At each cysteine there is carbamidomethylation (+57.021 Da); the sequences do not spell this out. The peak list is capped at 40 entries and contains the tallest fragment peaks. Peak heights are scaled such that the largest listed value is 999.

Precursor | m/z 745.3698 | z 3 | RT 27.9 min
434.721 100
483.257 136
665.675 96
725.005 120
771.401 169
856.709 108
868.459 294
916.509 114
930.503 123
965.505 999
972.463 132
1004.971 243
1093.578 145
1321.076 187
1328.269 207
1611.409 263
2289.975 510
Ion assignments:
771.401: y7
868.459: y8
965.505: y9
483.257: y9²⁺
Assignment: LIM[+15.9949]DNYDIM[+15.9949]KPPPNPNTTK
Probability correct: 0.60
Alternatives: another sequence or form (0.40)

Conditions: The sample analysed here came from Arabidopsis thaliana. The sample: strain: Col-0; time: 2.5 weeks growth; medium: soil, 16 hour photoperiod. Cleavage enzyme: trypsin. Spectra from Q Exactive.